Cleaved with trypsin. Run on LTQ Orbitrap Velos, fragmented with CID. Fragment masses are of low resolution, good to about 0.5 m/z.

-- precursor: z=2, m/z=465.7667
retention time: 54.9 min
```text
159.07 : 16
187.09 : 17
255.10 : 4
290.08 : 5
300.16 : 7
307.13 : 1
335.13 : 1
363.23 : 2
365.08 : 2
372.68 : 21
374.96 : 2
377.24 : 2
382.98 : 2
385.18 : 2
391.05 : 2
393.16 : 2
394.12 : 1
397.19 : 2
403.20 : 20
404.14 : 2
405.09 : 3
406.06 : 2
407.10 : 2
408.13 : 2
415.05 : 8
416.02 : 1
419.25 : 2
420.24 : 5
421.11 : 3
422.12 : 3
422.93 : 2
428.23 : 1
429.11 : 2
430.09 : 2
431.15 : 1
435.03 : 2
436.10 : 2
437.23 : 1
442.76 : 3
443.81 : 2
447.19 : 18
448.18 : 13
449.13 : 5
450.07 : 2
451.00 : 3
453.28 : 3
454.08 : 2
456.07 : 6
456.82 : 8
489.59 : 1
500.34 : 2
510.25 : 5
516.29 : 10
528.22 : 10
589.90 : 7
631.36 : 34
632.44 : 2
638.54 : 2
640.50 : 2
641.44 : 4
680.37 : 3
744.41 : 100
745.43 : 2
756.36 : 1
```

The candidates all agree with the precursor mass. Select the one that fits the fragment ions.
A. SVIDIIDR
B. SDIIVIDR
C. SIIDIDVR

The answer is A, SVIDIIDR. Matched b and y ion counts: 13 for A, 8 for B and 3 for C.

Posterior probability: 99%
Peak identities:
| m/z | ion |
|---|---|
| 290.08 | y2 |
| 403.20 | y3 |
| 516.29 | y4 |
| 631.36 | y5 |
| 744.41 | y6 |
| 372.68 | y6^2 |
| 187.09 | b2 |
| 300.16 | b3 |
| 415.05 | b4 |
| 528.22 | b5 |
| 641.44 | b6 |
| 510.25 | b5-H2O |
| 159.07 | a2 |
| 456.82 | precursor-H2O^2 |
| 404.14 | y3 isotope |
| 416.02 | b4 isotope |
| 632.44 | y5 isotope |
| 745.43 | y6 isotope |